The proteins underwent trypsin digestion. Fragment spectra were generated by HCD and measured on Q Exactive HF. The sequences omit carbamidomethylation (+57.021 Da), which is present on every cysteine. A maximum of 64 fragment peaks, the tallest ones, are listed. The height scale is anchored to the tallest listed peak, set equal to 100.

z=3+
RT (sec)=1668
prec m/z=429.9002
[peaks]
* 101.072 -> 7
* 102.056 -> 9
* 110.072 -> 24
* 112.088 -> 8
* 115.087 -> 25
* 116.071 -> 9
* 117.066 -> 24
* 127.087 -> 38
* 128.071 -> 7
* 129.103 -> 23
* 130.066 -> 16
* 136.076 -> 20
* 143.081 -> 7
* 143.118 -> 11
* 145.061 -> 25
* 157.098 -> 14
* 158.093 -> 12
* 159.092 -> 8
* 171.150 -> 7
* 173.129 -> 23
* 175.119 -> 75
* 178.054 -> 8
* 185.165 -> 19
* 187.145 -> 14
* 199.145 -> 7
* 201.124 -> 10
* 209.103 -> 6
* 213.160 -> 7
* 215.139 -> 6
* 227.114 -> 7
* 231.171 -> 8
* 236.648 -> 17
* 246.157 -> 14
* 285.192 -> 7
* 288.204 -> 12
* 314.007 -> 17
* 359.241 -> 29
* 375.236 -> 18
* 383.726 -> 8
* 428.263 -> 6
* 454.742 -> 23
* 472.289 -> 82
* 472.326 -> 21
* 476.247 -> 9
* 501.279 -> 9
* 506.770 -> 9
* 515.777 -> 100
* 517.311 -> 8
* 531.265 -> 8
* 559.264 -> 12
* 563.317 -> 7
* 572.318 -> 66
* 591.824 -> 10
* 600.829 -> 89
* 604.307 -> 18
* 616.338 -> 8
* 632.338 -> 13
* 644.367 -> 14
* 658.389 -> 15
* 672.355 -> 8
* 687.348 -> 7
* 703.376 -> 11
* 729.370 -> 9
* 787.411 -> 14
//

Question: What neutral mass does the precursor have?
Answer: Multiplying (m/z − 1.00728) by 3 gives a neutral mass of 1286.679 Da.

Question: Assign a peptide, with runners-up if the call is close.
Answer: SGLSRWEPSLR (confidence 0.99)

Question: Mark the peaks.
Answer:
  102.06 Imm-E
  112.09 Imm-R-NH3
  117.07 a2
  145.06 b2
  158.09 y1-NH3
  159.09 Imm-W
  173.13 internal LS-CO
  175.12 y1
  201.12 internal LS
  236.65 y4^2
  288.20 y2
  375.24 y3
  472.29 y4
  501.28 b5
  506.77 y8-H2O^2
  515.78 y8^2
  559.26 internal SRWE
  563.32 y9-H2O^2
  572.32 y9^2
  591.82 y10-H2O^2
  600.83 y10^2
  787.41 y6

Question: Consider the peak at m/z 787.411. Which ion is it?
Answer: The ion at m/z 787.411 is y6, corresponding to the last 6 residues (WEPSLR), charge 1+.

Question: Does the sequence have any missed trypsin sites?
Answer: 1, after R5.